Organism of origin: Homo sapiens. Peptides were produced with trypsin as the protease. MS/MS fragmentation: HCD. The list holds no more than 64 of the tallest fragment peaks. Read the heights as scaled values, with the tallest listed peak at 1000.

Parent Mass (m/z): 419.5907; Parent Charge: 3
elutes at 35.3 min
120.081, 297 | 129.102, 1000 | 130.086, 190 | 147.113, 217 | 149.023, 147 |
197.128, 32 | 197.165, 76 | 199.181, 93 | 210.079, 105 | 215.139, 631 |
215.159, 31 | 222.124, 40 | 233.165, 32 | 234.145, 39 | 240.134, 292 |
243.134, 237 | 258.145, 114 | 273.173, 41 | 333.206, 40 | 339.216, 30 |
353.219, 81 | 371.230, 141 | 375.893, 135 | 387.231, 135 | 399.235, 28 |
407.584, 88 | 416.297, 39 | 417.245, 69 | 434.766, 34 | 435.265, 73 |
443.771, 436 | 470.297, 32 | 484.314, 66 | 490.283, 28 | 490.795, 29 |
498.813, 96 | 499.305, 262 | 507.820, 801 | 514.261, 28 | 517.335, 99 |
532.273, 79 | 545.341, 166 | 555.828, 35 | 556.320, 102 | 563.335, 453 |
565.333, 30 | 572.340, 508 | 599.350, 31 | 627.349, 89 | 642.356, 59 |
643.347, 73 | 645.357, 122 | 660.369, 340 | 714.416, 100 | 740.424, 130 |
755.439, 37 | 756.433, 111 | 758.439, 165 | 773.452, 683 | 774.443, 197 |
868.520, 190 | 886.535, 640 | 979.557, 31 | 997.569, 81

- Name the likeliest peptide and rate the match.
  LQ[Deamidated]KLIDRLEK
Confidence: 99%

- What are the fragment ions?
  - 129.102: y1-H2O+
- 130.086: y1-NH3+
- 147.113: y1+
- 215.139: a2+
- 234.145: b4-NH3++
- 243.134: b2+
- 258.145: y2-H2O+
- 273.173: y4++
- 353.219: b3-H2O+
- 371.230: b3+
- 387.231: y6++
- 399.235: internal RLE
- 434.766: b7++
- 443.771: y7++
- 470.297: internal KLID
- 484.314: b4+
- 498.813: y8-H2O++
- 499.305: y8-NH3++
- 507.820: y8++
- 514.261: internal DRLE
- 545.341: y4+
- 555.828: b9++
- 563.335: y9-H2O++
- 572.340: y9++
- 642.356: y5-H2O+
- 643.347: y5-NH3+
- 660.369: y5+
- 755.439: y6-H2O+
- 773.452: y6+
- 868.520: b7+
- 886.535: y7+

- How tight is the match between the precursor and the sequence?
  With a calculated m/z of 419.5906, the error comes to +0.2 ppm.